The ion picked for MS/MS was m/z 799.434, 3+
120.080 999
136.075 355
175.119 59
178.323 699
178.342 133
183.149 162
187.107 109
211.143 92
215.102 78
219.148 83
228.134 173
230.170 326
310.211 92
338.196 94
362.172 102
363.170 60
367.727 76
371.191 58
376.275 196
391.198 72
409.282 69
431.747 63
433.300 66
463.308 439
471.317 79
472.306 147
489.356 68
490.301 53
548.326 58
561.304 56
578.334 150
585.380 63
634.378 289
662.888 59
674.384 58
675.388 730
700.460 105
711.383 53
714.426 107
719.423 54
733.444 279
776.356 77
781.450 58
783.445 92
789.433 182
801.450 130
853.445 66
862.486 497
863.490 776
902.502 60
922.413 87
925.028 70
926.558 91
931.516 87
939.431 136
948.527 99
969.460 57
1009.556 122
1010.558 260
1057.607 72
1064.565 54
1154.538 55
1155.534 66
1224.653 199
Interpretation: LNYAQWYPIVVFLNPDSK(tmt)
How sure: confident
Lower-ranked matches: -
Formula: C113[13C]4H171N24[15N]O29
Protein: Tight junction protein 1 (TJP1, Q07157)
Observed mass: 2395.280 Da
Stretches of unproven order: L1-N2, A4-Y7, P8-L13
Ion assignments: y1 at 376.275 | y2 at 463.308 | y3 at 578.334 | y4 at 675.388 | y4^2 at 338.196 | y5 at 789.433 | b2 at 228.134 | b3 at 391.198 | b7 at 939.431 | y3-NH3 at 561.304 | b7-NH3 at 922.413 | int(PIV) at 310.211 | int(PIVV) at 409.282 | Imm-F at 120.080 | Imm-Y at 136.075 | intact tag at 230.170

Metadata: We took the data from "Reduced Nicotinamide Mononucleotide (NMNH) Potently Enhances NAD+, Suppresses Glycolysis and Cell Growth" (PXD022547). Organism of origin: Homo sapiens. The study tests whether reduced nicotinamide mononucleotide (NMNH) raises NAD+ and NADH more strongly than NMN and how it affects glycolysis, the TCA cycle and cell growth. Proteomics of human cultured cells treated with NMNH or control used TMT sixplex labelling, so each run holds a mix of conditions, apparently split into HPLC fractions. Experimental condition: material: cultured cells. For digestion, trypsin was used. The measurements used Orbitrap Fusion Lumos as the mass spectrometer and HCD for fragmentation.